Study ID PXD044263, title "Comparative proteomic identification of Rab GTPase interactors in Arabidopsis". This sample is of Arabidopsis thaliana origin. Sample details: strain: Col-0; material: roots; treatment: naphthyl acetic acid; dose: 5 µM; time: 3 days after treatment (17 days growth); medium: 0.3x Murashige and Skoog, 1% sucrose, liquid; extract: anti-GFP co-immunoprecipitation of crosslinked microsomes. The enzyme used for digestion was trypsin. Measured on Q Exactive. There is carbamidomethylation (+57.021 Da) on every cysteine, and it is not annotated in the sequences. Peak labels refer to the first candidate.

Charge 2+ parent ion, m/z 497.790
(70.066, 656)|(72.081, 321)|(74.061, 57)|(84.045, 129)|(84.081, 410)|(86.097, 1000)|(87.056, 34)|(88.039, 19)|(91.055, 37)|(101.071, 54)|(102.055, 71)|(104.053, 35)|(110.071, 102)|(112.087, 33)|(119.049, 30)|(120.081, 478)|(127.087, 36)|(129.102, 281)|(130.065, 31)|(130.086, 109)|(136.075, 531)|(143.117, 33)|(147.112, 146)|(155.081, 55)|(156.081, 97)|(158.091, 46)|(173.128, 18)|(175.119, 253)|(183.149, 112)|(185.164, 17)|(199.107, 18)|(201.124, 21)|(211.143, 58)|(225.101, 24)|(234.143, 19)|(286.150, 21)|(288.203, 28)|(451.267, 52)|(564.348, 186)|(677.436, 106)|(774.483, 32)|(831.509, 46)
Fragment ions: 175.12: y1 +R, 288.20: y2 +L, 451.27: y3 +Y, 564.35: y4 +L, 677.44: y5 +L, 774.48: y6 +P, 831.51: y7 +G, 158.09: y1-NH3, 127.09: int. GP-CO, 155.08: int. GP, 183.15: int. PL-CO, 211.14: int. PL, 70.07: immonium P, 86.10: immonium L/I, 112.09: immonium R-NH3, 136.08: immonium Y
Suggested sequence: YGPLLYLR (prob. 0.99)
Modifications: none | Monoisotopic mass: 993.5648 Da | Bonds covered: 7 of 7